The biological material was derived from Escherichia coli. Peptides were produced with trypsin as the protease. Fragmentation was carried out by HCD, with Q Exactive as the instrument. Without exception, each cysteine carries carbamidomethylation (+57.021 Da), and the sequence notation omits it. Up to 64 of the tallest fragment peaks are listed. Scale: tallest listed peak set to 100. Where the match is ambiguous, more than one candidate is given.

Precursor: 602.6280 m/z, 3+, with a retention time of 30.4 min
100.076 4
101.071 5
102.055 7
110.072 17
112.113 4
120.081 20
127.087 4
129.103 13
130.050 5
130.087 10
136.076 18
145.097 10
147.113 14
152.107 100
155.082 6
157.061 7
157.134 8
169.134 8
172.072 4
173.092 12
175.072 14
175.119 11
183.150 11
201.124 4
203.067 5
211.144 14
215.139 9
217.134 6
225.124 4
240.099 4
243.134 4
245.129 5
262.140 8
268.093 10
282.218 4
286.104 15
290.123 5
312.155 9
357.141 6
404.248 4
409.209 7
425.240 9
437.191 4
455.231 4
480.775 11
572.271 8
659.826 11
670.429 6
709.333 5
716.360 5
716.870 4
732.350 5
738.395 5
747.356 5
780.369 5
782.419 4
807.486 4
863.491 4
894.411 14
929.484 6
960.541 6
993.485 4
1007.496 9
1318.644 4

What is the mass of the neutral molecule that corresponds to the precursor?
M = (m/z − 1.00728) × 3 = 1804.862 Da.

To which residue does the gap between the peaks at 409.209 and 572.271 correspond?
Here the gap is 163.062, a match for tyrosine (Y) with its residue mass of 163.063.

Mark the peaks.
- imm(H), 110.07
- imm(F), 120.08
- y1-H2O, 129.10
- y1-NH3, 130.09
- imm(Y), 136.08
- y1, 147.11
- a2, 175.07
- b2, 203.07
- y2, 262.14
- b3-H2O, 286.10
- b4-H2O, 357.14
- y3, 409.21
- int(IDK[+68.0262]), 425.24
- y4, 572.27
- y10²⁺, 659.83
- y5, 709.33
- y6, 780.37
- y7, 894.41
- y8, 1007.50
- y10, 1318.64

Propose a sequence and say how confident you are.
DSTAIDK[+68.0262]INAHYFDK (0.99)

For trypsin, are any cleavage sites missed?
No, none.

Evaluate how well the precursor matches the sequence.
The error is -0.6 ppm, given a calculated m/z of 602.6283.